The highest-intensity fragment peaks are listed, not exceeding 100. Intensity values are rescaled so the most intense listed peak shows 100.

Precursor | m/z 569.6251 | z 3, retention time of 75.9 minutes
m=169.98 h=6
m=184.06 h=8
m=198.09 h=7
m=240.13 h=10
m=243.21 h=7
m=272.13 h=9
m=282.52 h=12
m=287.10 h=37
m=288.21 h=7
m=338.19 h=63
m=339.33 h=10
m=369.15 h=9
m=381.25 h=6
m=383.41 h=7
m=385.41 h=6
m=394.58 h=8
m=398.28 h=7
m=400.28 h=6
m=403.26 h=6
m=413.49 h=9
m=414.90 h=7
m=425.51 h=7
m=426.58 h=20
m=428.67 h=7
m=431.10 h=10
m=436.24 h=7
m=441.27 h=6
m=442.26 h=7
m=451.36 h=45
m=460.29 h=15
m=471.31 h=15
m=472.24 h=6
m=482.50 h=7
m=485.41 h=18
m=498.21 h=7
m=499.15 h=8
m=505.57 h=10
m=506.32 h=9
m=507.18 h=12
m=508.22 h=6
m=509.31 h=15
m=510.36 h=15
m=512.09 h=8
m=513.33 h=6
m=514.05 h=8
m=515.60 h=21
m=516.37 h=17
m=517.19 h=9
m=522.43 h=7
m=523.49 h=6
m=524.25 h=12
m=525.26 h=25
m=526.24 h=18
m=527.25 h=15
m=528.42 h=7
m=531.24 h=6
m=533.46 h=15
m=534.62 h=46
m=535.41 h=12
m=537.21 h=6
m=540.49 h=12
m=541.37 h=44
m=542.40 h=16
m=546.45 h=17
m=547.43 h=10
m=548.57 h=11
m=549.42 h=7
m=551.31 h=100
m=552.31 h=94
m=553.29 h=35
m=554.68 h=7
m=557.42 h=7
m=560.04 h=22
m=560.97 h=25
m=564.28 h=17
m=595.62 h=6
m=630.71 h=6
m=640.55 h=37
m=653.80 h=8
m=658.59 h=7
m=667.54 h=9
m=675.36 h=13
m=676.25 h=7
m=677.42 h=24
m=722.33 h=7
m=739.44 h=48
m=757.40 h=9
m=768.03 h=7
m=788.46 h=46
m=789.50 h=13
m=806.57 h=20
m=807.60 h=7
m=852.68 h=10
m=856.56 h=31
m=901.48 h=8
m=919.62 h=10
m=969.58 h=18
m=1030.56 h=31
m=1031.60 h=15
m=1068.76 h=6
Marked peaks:
- 338.19: y2
- 564.28: y4
- 677.42: y5
- 806.57: y6
- 919.62: y7
- 460.29: y7++
- 431.10: b4
- 675.36: b6
- 788.46: b7
- 901.48: b8
- 451.36: b8++
- 1030.56: b9
- 676.25: b6 isotope
- 789.50: b7 isotope
- 807.60: y6 isotope
- 1031.60: b9 isotope
Best hit: TEAEPFILELPEYR
Match confidence: 99%
Modifications: none; Molecular formula: C79H119N17O25; Precursor error: -1.7 ppm; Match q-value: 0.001; Protein: Ferrous iron transport protein B (feoB2, Q180B7); Protein's organism: Clostridioides difficile

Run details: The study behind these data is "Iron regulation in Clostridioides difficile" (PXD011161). The sample analysed here came from Clostridioides difficile 050-P50-2011. The sample: material: cells (cytoplasmic proteome); genotype: wild type; treatment: high iron; dose: 15 µM iron; time: exponential growth phase; medium: Clostridium difficile minimal medium (CDMM). The protease here was trypsin. Fragmentation: CID; instrument: LTQ Orbitrap Elite. Fragment masses are of low resolution, good to about 0.5 m/z.